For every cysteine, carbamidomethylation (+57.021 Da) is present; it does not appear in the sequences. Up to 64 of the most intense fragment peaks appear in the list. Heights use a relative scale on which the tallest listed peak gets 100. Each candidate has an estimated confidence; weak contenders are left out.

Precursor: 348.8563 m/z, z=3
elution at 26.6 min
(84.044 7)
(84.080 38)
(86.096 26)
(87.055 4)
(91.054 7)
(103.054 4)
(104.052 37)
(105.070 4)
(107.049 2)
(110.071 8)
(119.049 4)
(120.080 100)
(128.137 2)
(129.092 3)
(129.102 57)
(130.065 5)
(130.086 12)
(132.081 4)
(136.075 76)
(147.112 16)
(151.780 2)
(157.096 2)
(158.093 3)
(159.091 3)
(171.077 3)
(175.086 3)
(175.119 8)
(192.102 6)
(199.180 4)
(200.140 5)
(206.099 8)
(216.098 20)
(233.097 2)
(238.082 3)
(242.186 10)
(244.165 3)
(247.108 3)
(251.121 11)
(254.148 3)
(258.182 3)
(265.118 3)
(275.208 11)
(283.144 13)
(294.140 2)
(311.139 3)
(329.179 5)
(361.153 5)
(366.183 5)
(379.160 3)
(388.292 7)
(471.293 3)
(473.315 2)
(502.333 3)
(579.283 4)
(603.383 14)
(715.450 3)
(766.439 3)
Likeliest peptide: MFYTNLKK
Estimated confidence: 99%
Modified residues: none | Monoisotopic mass: 1043.5474 Da | Backbone bonds with an ion: 6 of 7 | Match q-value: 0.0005 | Measured neutral mass: 1043.547 Da | Order not shown by the fragments: M1-F2
What each peak is: 84.08 Imm-K-NH3, 86.10 Imm-L/I, 87.06 Imm-N, 104.05 Imm-M, 120.08 Imm-F, 129.10 y1-H2O, 130.09 y1-NH3, 136.08 Imm-Y, 147.11 y1, 216.10 internal TN, 242.19 internal LK, 247.11 internal YT-H2O, 251.12 a2, 258.18 y2-NH3, 265.12 internal YT, 275.21 y2, 283.14 internal FY-CO, 311.14 internal FY, 329.18 internal TNL, 379.16 internal YTN, 388.29 y3, 502.33 y4, 603.38 y5, 766.44 y6

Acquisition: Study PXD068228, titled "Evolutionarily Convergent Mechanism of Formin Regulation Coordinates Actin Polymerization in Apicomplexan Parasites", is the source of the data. Sample source (organism): Toxoplasma gondii ME49. The study asks how formin 1 (FRM1) in Toxoplasma gondii is positioned at the parasite apex and regulated during the switch from intracellular replication to motility. Proteins bound to beads, likely co-purifying with FRM1, were identified by mass spectrometry; this revealed a complex with a protein methyltransferase. The sample was digested using trypsin. Which instrument? Orbitrap Eclipse.